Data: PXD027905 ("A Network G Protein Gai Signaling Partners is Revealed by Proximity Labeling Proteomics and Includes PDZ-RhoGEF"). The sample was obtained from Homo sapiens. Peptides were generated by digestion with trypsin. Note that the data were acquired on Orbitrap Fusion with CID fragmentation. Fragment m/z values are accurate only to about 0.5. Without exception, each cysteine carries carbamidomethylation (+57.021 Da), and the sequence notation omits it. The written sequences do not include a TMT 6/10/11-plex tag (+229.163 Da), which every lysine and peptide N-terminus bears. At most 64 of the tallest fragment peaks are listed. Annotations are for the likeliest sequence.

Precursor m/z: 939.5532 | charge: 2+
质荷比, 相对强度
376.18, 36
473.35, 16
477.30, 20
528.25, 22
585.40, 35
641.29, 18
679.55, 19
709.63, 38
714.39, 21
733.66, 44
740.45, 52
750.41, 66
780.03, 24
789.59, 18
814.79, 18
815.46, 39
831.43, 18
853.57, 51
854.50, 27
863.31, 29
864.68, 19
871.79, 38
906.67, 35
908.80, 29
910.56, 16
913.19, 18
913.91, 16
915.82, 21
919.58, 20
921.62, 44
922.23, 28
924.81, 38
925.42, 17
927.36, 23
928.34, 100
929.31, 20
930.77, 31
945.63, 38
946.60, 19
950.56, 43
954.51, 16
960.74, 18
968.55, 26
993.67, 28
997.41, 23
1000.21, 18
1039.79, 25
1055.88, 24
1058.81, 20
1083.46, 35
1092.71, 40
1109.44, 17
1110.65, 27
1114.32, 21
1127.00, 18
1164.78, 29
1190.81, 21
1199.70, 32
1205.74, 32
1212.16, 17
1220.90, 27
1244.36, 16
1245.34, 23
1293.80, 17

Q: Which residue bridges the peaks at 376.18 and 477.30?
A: The distance between the peaks is 101.12, which fits the residue mass of threonine (T), 101.05.

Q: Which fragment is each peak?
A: {"376.18": "y1", "477.30": "y2", "750.41": "y5", "950.56": "y7", "1164.78": "y9", "1293.80": "y10", "585.40": "b3", "714.39": "b4", "815.46": "b5", "1199.70": "b9", "910.56": "b6-18", "1110.65": "b8-18", "930.77": "precursor-18(2+)"}

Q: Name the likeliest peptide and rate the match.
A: LIEETISIAMATK 0.99

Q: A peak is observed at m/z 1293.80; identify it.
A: Ion y10 is the peak at m/z 1293.80: the last 10 residues (ETISIAMATK), charge 1+.

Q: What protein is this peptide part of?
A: Golgi SNAP receptor complex member 1 (GOSR1, O95249), residues 176 to 188.

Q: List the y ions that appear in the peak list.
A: y1, y2, y5, y7, y9 and y10.

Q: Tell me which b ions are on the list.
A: b3, b4, b5 and b9.